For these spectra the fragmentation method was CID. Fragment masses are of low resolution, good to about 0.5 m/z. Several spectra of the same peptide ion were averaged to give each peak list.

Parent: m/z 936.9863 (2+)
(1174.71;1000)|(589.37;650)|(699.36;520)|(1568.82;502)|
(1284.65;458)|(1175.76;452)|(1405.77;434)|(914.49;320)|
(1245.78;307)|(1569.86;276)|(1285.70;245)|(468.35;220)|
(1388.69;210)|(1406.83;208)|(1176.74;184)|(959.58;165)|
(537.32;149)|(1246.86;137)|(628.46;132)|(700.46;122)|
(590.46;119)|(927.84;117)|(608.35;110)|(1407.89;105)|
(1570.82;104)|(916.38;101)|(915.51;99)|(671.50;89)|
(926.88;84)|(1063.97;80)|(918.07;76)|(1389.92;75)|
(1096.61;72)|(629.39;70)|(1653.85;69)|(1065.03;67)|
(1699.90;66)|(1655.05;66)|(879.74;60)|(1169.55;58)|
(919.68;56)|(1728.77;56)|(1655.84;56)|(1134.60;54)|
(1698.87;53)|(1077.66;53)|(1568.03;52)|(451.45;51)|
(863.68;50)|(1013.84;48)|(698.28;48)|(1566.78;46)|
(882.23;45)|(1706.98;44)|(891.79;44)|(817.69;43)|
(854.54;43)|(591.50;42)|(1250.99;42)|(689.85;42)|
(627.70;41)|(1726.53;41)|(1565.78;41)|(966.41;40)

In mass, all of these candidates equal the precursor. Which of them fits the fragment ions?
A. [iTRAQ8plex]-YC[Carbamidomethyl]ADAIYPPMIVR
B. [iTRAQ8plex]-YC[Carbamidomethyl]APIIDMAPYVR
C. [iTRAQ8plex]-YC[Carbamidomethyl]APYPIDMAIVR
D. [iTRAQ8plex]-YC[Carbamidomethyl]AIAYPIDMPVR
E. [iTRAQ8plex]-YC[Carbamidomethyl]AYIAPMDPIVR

Choice C, [iTRAQ8plex]-YC[Carbamidomethyl]APYPIDMAIVR.

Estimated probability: 0.99
Fragment matches: y10 at 1174.71, y5 at 589.37, b3 at 699.36, b8 at 1284.65, y10 iso1 at 1175.76, y12 at 1405.77, y8 at 914.49, y11 at 1245.78, b8 iso1 at 1285.70, b1 at 468.35, y12-17 at 1388.69, y12 iso1 at 1406.83, b5 at 959.58, y11 iso1 at 1246.86, b2 at 628.46, b3 iso1 at 700.46, y5 iso1 at 590.46, prec-18^2 at 927.84, y8 iso1 at 915.51, a3 at 671.50, b2 iso1 at 629.39, b12 iso1 at 1699.90, b7 at 1169.55, b12 at 1698.87, y9 at 1077.66